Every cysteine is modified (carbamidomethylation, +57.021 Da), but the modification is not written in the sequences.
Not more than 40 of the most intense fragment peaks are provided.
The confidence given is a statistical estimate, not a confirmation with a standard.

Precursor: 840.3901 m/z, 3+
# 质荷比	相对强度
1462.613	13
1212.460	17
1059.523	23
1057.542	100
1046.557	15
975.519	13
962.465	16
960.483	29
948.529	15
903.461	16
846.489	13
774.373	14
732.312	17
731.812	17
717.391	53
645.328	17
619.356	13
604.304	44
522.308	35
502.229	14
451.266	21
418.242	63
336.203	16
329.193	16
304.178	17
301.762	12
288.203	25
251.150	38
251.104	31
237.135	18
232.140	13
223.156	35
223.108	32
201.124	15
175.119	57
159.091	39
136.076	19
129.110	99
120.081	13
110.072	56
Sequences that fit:
* HLAWHEGLDQCDPGWLADGSVR, probability 90%
Chemical formula: C110H159N33O34S | Monoisotopic mass: 2518.1448 Da | Precursor error: +1.5 ppm | Share of listed intensity explained: 55% | Backbone bonds with an ion: 10 of 21 | Protein: Neurocan core protein (NCAN, O14594) | Protein's organism: Homo sapiens | Cleavage: one end was not made by the enzyme
Fragment assignments:
- y1, 175.119
- y4, 418.242
- y6, 604.304
- y7, 717.391
- y8, 903.461
- y9, 960.483
- y10, 1057.542
- b2, 251.150
- b5, 645.328
- b6, 774.373
- b12, 1462.613
- b12++, 731.812
- b3-H2O, 304.178
- a2, 223.156
- immonium H, 110.072
- immonium W, 159.091
- b12++ M+1, 732.312

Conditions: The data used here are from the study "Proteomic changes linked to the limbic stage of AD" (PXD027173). The analysed material came from Homo sapiens. Sample conditions: material: brain tissue, entorhinal cortex; clinical group: Alzheimer's disease (Braak stage III-IV); extract: NAS-d3 chemical acetylation, unenriched peptides (global proteome and acetylome). Proteins were subjected to digestion with trypsin. Setup: Q Exactive HF, HCD.